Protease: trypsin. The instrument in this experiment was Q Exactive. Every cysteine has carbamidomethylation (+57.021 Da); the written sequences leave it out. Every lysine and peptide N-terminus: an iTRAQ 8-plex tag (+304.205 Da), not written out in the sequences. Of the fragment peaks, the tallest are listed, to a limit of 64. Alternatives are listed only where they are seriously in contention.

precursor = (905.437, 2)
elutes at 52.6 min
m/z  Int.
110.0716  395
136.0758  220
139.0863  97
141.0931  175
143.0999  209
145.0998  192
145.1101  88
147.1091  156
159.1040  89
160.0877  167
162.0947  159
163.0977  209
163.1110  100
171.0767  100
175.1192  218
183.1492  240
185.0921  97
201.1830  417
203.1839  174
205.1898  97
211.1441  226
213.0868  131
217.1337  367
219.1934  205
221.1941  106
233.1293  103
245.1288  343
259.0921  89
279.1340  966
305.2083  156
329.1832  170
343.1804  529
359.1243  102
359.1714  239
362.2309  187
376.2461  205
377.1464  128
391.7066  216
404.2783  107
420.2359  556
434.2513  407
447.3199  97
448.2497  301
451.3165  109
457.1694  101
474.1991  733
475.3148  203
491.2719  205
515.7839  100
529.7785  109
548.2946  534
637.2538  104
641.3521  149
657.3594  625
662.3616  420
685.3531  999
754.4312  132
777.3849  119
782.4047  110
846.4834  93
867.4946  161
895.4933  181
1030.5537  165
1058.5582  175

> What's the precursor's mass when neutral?
The value is 1808.859 Da, the product of (m/z − 1.00728) and 2.

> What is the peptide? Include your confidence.
DAGHPLYPFNDPY (confidence 99%)

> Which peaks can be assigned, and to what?
Imm-H (110.07), Imm-Y (136.08), y2 (279.13), intact tag (305.21), internal-PFN (359.17), internal-FND (377.15), b1 (420.24), b6^2 (448.25), internal-PFND (474.20), b2 (491.27), b7^2 (529.78), b3 (548.29), y5-18 (637.25), a4 (657.36), b4 (685.35), b5 (782.40), a6 (867.49), b6 (895.49), a7 (1030.55), b7 (1058.56)

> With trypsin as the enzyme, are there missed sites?
Count: 0.

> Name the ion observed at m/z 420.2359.
Identity of m/z 420.2359: b1 - the first residue (D), charge 1+.

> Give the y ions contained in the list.
y2.